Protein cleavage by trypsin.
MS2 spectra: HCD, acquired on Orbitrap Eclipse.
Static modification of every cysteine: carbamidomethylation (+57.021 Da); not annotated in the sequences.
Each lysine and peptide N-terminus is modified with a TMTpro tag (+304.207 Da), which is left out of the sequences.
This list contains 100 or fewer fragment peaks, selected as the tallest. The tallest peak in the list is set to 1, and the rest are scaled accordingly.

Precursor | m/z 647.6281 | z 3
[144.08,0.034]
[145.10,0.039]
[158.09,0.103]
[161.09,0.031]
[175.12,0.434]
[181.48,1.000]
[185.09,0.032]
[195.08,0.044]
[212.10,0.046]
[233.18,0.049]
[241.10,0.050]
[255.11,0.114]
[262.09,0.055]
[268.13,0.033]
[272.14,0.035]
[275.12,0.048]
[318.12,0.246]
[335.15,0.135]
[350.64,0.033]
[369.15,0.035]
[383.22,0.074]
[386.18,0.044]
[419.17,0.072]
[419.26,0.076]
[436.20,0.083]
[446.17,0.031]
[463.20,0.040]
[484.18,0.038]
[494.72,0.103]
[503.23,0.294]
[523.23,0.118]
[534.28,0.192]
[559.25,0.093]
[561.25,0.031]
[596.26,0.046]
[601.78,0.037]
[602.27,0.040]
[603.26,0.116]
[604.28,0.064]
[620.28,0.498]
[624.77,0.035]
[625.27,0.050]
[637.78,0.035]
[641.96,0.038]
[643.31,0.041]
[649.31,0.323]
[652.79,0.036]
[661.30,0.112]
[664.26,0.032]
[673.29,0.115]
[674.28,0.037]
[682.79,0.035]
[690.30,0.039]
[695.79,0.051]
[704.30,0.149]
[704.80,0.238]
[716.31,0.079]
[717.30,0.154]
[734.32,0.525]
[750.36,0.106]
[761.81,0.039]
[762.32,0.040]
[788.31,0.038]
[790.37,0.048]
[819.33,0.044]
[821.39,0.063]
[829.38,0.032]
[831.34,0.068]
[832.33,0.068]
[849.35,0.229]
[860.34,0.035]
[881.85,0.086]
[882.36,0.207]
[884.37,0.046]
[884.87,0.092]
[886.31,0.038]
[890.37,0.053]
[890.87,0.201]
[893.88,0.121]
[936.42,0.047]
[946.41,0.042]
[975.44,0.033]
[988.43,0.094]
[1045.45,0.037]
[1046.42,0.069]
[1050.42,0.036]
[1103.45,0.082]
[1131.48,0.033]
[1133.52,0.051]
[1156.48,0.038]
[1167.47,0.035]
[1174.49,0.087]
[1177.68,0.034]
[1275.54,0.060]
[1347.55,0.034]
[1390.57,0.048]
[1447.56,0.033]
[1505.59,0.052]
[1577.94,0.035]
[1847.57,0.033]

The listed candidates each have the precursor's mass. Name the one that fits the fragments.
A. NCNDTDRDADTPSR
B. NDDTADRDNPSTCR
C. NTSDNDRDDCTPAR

B, sequence NDDTADRDNPSTCR.

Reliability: 99%
Peak assignments: [(158.09, "y1-NH3"), (175.12, "y1"), (185.09, "PS internal"), (212.10, "NP internal"), (262.09, "TC internal"), (272.14, "DR internal"), (318.12, "y2-NH3"), (335.15, "y2"), (386.18, "RDN internal"), (419.17, "y3-NH3"), (419.26, "b1"), (436.20, "y3"), (446.17, "PSTC internal"), (494.72, "y8-NH3 2+"), (503.23, "y8 2+"), (523.23, "y4"), (534.28, "b2"), (596.26, "y10 2+"), (602.27, "y5-H2O"), (603.26, "y5-NH3"), (604.28, "b8 2+"), (620.28, "y5"), (637.78, "y11-H2O 2+"), (641.96, "parent-NH3 3+"), (649.31, "b3"), (652.79, "b9-NH3 2+"), (661.30, "b9 2+"), (695.79, "y12-NH3 2+"), (704.30, "y12 2+"), (704.80, "y12 2+ M+1"), (716.31, "y6-H2O"), (717.30, "y6-NH3"), (734.32, "y6"), (750.36, "b4"), (761.81, "y13 2+"), (762.32, "y13 2+ M+1"), (821.39, "b5"), (831.34, "y7-H2O"), (832.33, "y7-NH3"), (849.35, "y7"), (936.42, "b6"), (988.43, "y8-NH3"), (1103.45, "y9-NH3"), (1174.49, "y10-NH3"), (1275.54, "y11-NH3"), (1390.57, "y12-NH3"), (1505.59, "y13-NH3")]